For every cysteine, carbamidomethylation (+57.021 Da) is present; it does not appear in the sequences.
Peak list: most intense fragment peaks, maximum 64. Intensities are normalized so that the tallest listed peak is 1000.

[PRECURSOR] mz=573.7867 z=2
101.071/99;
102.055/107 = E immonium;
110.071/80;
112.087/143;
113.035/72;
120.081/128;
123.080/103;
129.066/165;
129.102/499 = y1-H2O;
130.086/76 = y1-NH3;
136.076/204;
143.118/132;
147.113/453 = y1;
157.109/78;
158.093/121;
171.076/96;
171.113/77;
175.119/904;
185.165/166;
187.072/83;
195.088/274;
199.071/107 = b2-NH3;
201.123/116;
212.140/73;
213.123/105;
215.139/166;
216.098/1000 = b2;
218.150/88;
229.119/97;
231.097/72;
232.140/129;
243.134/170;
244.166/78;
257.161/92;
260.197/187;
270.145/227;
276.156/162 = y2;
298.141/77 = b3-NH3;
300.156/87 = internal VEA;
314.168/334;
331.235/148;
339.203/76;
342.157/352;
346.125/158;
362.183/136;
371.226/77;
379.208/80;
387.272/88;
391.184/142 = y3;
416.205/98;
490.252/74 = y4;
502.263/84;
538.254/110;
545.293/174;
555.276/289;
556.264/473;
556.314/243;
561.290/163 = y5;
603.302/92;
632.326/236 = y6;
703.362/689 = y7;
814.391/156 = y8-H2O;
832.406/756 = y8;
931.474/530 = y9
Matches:
  TNVEAAAVDEK (99%)
Modifications: none; Molecular formula: C47H79N13O20; Monoisotopic mass: 1145.5564 Da; Precursor mass error: +2.1 ppm; Share of listed intensity explained: 41%; Bonds covered: 9 of 10; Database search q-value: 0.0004

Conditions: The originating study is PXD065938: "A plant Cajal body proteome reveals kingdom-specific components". Sample species: Nicotiana benthamiana. Conditions of this sample: material: leaf nuclear fractions and isolated Cajal bodies; extract: fluorescence-activated sorted nuclei and particles, crosslink reversed; method: label-free, Orbitrap Exploris 480, top20 HCD; pooled peak list. Proteolysis: trypsin. Note that fragments of known charge are reported as if singly charged.